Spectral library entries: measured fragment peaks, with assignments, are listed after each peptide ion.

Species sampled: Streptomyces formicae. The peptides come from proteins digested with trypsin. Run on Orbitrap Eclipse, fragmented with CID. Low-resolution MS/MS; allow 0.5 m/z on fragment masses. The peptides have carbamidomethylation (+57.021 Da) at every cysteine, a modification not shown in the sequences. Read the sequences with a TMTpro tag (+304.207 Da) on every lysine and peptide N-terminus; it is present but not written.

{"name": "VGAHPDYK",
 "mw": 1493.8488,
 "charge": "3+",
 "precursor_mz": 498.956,
 "peakList": [[213.03, 0.046], [321.23, 0.054], [321.65, 0.028], [323.20, 0.011], [335.17, 0.111, "b4++"], [335.68, 0.081], [336.20, 0.018], [376.10, 0.015], [393.21, 0.010], [404.76, 0.023, "y4-H2O++"], [405.21, 0.022], [413.18, 0.017], [413.72, 0.499, "y4++"], [414.18, 0.426], [414.64, 0.093], [441.25, 0.175, "b6++"], [441.82, 0.155], [451.28, 0.096, "y1+"], [452.26, 0.027, "y1+ isotope"], [464.56, 0.022], [472.76, 1.000], [473.61, 0.027], [478.10, 0.043], [481.16, 0.024], [482.05, 0.047], [482.62, 0.027], [490.26, 0.057], [490.68, 0.022], [493.21, 0.118, "parent-H2O+++"], [508.69, 0.011], [509.17, 0.021], [522.73, 0.024, "b7++"], [523.28, 0.030], [532.29, 0.178, "b3+"], [533.33, 0.049, "b3+ isotope"], [546.65, 0.011], [613.38, 0.013], [614.37, 0.195, "y2+"], [615.36, 0.093, "y2+ isotope"], [616.33, 0.014], [633.48, 0.018], [641.35, 0.043], [642.25, 0.022], [653.82, 0.013], [667.32, 0.014], [667.86, 0.048], [668.39, 0.089], [668.84, 0.039], [669.46, 0.516, "b4+"], [670.45, 0.382], [671.36, 0.146], [689.36, 0.021], [729.42, 0.048, "y3+"], [730.45, 0.031], [826.41, 0.127, "y4+"], [827.45, 0.091], [828.40, 0.013], [840.42, 0.018], [841.43, 0.013], [842.32, 0.011]]}
Assignment confidence: very strong

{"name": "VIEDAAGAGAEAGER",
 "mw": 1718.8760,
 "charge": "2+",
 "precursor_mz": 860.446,
 "peakList": [[404.24, 0.061, "b1+"], [411.26, 0.164], [432.15, 0.061, "y4+"], [511.02, 0.039], [523.11, 0.061], [523.44, 0.041], [541.27, 0.278], [628.13, 0.036], [646.48, 0.066, "b3+"], [688.91, 0.035], [746.91, 0.083], [750.00, 0.071], [760.38, 0.062, "y8+"], [761.32, 0.146, "b4+"], [762.60, 0.070], [764.12, 0.063], [771.41, 0.114], [777.61, 0.077], [780.36, 0.087], [782.33, 0.056], [785.22, 0.057], [785.65, 0.077], [787.51, 0.066], [789.32, 0.080], [789.75, 0.059], [791.38, 0.062], [791.85, 0.084], [794.43, 0.081], [797.54, 0.081], [799.37, 0.089, "y9-H2O+"], [812.51, 0.122], [814.36, 0.113, "b5-H2O+"], [816.25, 0.157], [819.15, 0.114], [820.46, 0.121], [824.41, 0.187], [828.40, 0.134], [829.10, 0.137], [829.78, 0.178], [830.37, 0.101], [832.43, 0.254, "b5+"], [833.55, 0.132, "b5+ isotope"], [835.45, 0.101], [837.38, 0.132], [841.51, 0.377], [842.21, 0.766], [842.73, 1.000], [843.41, 0.224], [851.32, 0.111, "parent-H2O++"], [878.82, 0.103], [903.39, 0.054, "b6+"], [959.41, 0.221, "y11+"], [959.98, 0.051], [1031.54, 0.059, "b8+"], [1074.40, 0.041, "y12+"], [1105.47, 0.033], [1203.46, 0.090, "y13+"], [1288.60, 0.051, "b11+"], [1316.64, 0.186, "y14+"], [1558.77, 0.039], [1559.71, 0.101], [1562.79, 0.035], [1563.67, 0.055], [1564.82, 0.124]]}
Assignment confidence: very strong

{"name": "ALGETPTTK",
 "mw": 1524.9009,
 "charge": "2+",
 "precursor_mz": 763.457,
 "peakList": [[305.22, 0.082], [348.23, 0.073, "a1+"], [376.27, 0.448, "b1+"], [451.26, 0.210, "y1+"], [461.37, 0.042, "a2+"], [489.35, 0.401, "b2+"], [546.35, 0.164, "b3+"], [552.31, 0.133, "y2+"], [647.50, 0.028], [653.43, 0.039, "y3+"], [675.37, 0.561, "b4+"], [675.98, 0.031], [676.43, 0.052], [727.71, 0.028], [730.43, 0.126], [730.83, 0.052], [731.40, 0.840], [732.26, 0.137], [732.58, 0.117], [733.06, 0.035], [740.77, 0.043], [741.08, 0.029], [741.47, 0.318], [742.18, 0.041], [745.39, 0.086], [748.54, 0.051], [750.46, 1.000, "y4+"], [751.41, 0.109, "y4+ isotope"], [754.48, 0.643, "parent-H2O++"], [776.43, 0.562, "b5+"], [777.29, 0.056, "b5+ isotope"], [807.48, 0.031], [851.49, 0.408, "y5+"], [852.50, 0.047, "y5+ isotope"], [974.51, 0.114, "b7+"], [980.49, 0.103, "y6+"], [1037.56, 0.568, "y7+"], [1038.49, 0.090, "y7+ isotope"], [1057.52, 0.065, "b8-H2O+"], [1064.48, 0.030], [1065.01, 0.035], [1066.43, 0.028], [1075.57, 0.104, "b8+"], [1093.63, 0.029], [1150.67, 0.442, "y8+"], [1151.59, 0.080, "y8+ isotope"], [1221.68, 0.118], [1222.61, 0.032], [1294.64, 0.084], [1296.78, 0.257], [1297.76, 0.032], [1347.60, 0.035], [1351.61, 0.031], [1364.73, 0.143], [1365.70, 0.534], [1366.38, 0.029], [1366.77, 0.230], [1367.78, 0.255], [1368.72, 0.631], [1369.70, 0.493], [1370.24, 0.035], [1370.75, 0.493], [1371.73, 0.680], [1372.77, 0.060]]}
Assignment confidence: very strong

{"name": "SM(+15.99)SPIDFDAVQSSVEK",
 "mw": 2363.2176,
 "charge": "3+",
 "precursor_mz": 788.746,
 "peakList": [[451.33, 0.258, "y1+"], [549.80, 0.052], [562.37, 0.090, "y2-H2O+"], [579.43, 0.048], [580.42, 1.000, "y2+"], [581.40, 0.141, "y2+ isotope"], [598.26, 0.032], [607.38, 0.068, "b8++"], [642.82, 0.245, "b9++"], [643.36, 0.076], [649.41, 0.072], [675.44, 0.170], [679.52, 0.159, "y3+"], [692.37, 0.385, "b10++"], [692.93, 0.158], [715.40, 0.032], [728.54, 0.040], [739.89, 0.039], [753.89, 0.091], [756.40, 0.084], [756.88, 0.041], [760.55, 0.122], [761.85, 0.035], [762.56, 0.067], [766.55, 0.176, "y4+"], [768.03, 0.033], [770.56, 0.045], [771.25, 0.035], [774.24, 0.043], [776.57, 0.047], [776.97, 0.056], [780.01, 0.032], [799.25, 0.037], [799.87, 0.326, "b12++"], [800.42, 0.167], [824.02, 0.091], [825.40, 0.161], [825.96, 0.082], [834.39, 0.112, "b13-H2O++"], [834.89, 0.056], [835.44, 0.040], [836.43, 0.082, "b5+"], [853.54, 0.132, "y5+"], [854.62, 0.040, "y5+ isotope"], [874.85, 0.055], [875.46, 0.047], [883.49, 0.044], [883.91, 0.766, "b14-H2O++"], [884.47, 0.596], [892.92, 0.049], [893.42, 0.046], [948.45, 0.034, "b15-H2O++"], [951.56, 0.052, "b6+"], [957.46, 0.106, "b15++"], [957.96, 0.069], [981.53, 0.056, "y6+"], [1065.14, 0.054], [1097.81, 0.056], [1098.31, 0.200], [1213.55, 0.043, "b8+"], [1284.60, 0.073, "b9+"], [1285.57, 0.034, "b9+ isotope"], [1383.68, 0.201, "b10+"], [1384.68, 0.072, "b10+ isotope"]]}
Assignment confidence: very strong

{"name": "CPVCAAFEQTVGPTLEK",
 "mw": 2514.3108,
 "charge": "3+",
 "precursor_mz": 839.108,
 "peakList": [[446.32, 0.118, "y5++"], [446.89, 0.056], [451.23, 0.166, "y1+"], [474.76, 0.092, "y6++"], [475.37, 0.076], [482.09, 0.031], [524.29, 0.038, "y7++"], [580.34, 0.342, "y2+"], [581.31, 0.075, "y2+ isotope"], [620.31, 0.033, "b8++"], [620.79, 0.034], [661.23, 0.033, "b3+"], [664.86, 0.049], [684.82, 0.033], [693.43, 0.051, "y3+"], [721.38, 0.058], [725.80, 0.122, "b10-H2O++"], [726.30, 0.184], [726.88, 0.050], [734.85, 0.191, "b10++"], [735.39, 0.175], [735.84, 0.049], [756.85, 0.087], [775.35, 0.585, "b11-H2O++"], [775.86, 1.000], [776.43, 0.266], [784.30, 0.065, "b11++"], [784.87, 0.068], [785.39, 0.046], [804.24, 0.067], [804.67, 0.105], [812.81, 0.095], [813.31, 0.321, "b12++"], [813.95, 0.117], [827.39, 0.042], [827.86, 0.062], [891.50, 0.310, "y5+"], [892.51, 0.187], [893.48, 0.045], [930.53, 0.036, "y6-H2O+"], [948.61, 0.708, "y6+"], [949.59, 0.389, "y6+ isotope"], [950.78, 0.042], [959.48, 0.122, "b15-H2O++"], [959.98, 0.283], [960.51, 0.114], [963.40, 0.048, "b6+"], [964.52, 0.039], [968.45, 0.041], [968.99, 0.049], [1033.04, 0.038, "b16++"], [1033.47, 0.073], [1047.61, 0.069, "y7+"], [1048.64, 0.043, "y7+ isotope"], [1110.51, 0.032, "b7+"], [1111.48, 0.044], [1239.67, 0.036, "b8+"], [1240.44, 0.033], [1468.65, 0.030, "b10+"], [1567.63, 0.079, "b11+"], [1568.71, 0.119], [1569.78, 0.055], [1624.80, 0.058, "b12+"], [1625.82, 0.039, "b12+ isotope"]]}
Assignment confidence: very strong

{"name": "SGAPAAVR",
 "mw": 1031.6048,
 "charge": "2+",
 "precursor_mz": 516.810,
 "peakList": [[158.18, 0.013], [175.10, 0.127, "y1+"], [230.10, 0.045], [233.07, 0.028], [257.15, 0.052], [305.27, 0.016], [309.15, 0.032], [328.16, 0.062, "y3-NH3+"], [344.63, 0.069], [345.19, 0.013, "y3+"], [380.21, 0.154], [380.69, 0.010], [392.23, 0.105, "b1+"], [426.60, 0.011], [440.53, 0.025], [441.21, 0.013], [449.31, 0.052, "b2+"], [451.24, 0.012], [482.08, 0.026], [492.35, 0.082, "a3+"], [493.74, 0.012], [495.85, 0.064], [496.23, 0.053, "y5-NH3+"], [498.83, 0.033], [501.87, 0.038], [507.86, 0.253, "parent-H2O++"], [510.95, 0.011], [513.33, 0.042, "y5+"], [520.30, 0.091, "b3+"], [535.30, 0.014], [584.30, 0.019], [641.35, 0.122, "y7+"], [688.43, 0.149, "b5+"], [728.43, 0.088], [759.44, 0.337, "b6+"], [760.24, 0.017], [800.50, 0.066], [801.51, 0.034], [803.46, 0.128], [830.51, 0.021, "a7+"], [854.48, 0.017], [857.64, 0.012], [858.47, 0.444, "b7+"], [859.39, 0.027, "b7+ isotope"], [871.49, 1.000], [872.45, 0.414], [873.48, 0.195], [874.13, 0.028], [874.51, 0.350], [875.52, 0.178], [876.52, 0.607], [877.49, 0.649], [878.49, 0.122], [900.46, 0.049], [901.49, 0.012], [902.48, 0.040], [904.47, 0.033], [905.61, 0.025]]}
Assignment confidence: very strong